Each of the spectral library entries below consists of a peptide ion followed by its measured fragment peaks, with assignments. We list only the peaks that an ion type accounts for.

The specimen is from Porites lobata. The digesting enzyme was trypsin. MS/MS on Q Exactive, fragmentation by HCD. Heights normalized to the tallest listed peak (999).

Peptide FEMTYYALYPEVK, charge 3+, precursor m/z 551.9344
120.0810	310	imm. F
129.1023	110	y1-H2O
130.0864	53	y1-NH3
136.0757	999	imm. Y
147.1127	124	y1
157.1335	54	int AL-CO
185.1286	26	int AL
199.1075	29	int PE-CO
201.1232	30	int EV-CO
207.1127	40	int YA-CO
227.1025	168	int PE
228.1705	19	y2-H2O
229.1181	18	int EV
233.0951	20	int MT
233.1286	22	int YP-CO
235.1078	31	int YA
236.6414	19	y4^2
237.1230	34	int TY-CO
246.1811	197	y2
247.1100	34	int TY-H2O
249.1231	63	a2
261.1232	34	int YP
265.1180	46	int TY
277.1182	118	b2
299.1387	21	int YY-CO
326.1707	124	int PEV
327.1336	23	int YY
357.2128	30	y3-H2O
375.2234	20	y3
390.1661	52	int YPE
398.1699	15	int YYA
408.1588	35	b3
410.1707	26	int TYY-H2O
428.1808	20	int TYY
454.2656	16	y4-H2O
472.2765	456	y4
481.2086	18	a4
489.2340	24	int YPEV
491.1963	44	b4-H2O
509.2052	23	b4
617.3297	34	y5-H2O
635.3397	204	y5
654.2572	34	b5-H2O
672.2701	26	b5
748.4230	113	y6
819.4614	84	y7
888.3569	19	b7-H2O
906.3683	17	b7
982.5253	15	y8
ID confidence: very strong

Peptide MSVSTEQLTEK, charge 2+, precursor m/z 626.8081
101.0714	239	imm. Q
102.0553	124	imm. E
104.0532	878	imm. M
129.1023	521	y1-H2O
130.0863	277	y1-NH3
147.1127	543	y1
191.0848	521	a2
201.0692	516	b2-H2O
219.0797	649	b2
258.1444	139	y2-H2O
274.1390	74	int SVS
276.1548	101	y2
300.1374	522	b3-H2O
318.1478	106	b3
377.2025	228	y3
490.2865	119	y4
618.3463	136	y5
747.3865	135	y6
848.4352	365	y7
917.4574	74	y8-H2O
935.4672	999	y8
1034.5370	306	y9
1121.5691	269	y10
ID confidence: very strong

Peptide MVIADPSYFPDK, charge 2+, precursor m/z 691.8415
104.0532	180	imm. M
120.0810	64	imm. F
129.1023	72	y1-H2O
130.0865	38	y1-NH3
136.0757	141	imm. Y
147.1127	90	y1
157.1337	69	int IA-CO
185.0920	33	int PS
185.1284	76	int IA
185.1647	115	int VI-CO
203.1211	999	a2
213.0865	31	int DP
213.1595	80	int VI
231.1160	751	b2
245.1304	32	int FP
262.1395	29	y2
284.1237	12	int ADP
284.1963	10	int VIA
300.1550	133	int IAD
330.1448	28	int PSY-H2O
341.1816	44	y3-H2O
344.1999	148	b3
348.1561	40	int PSY
359.1922	399	y3
415.2402	11	b4
427.2065	57	y7^2
484.7219	11	y8^2
488.2498	21	y4-H2O
495.2218	49	int PSYF
506.2607	141	y4
530.2646	10	b5
669.3212	35	y5
756.3581	36	y6
835.3947	19	y7-H2O
853.4079	606	y7
1039.4718	203	y9
1152.5551	162	y10
1251.6133	11	y11
ID confidence: strong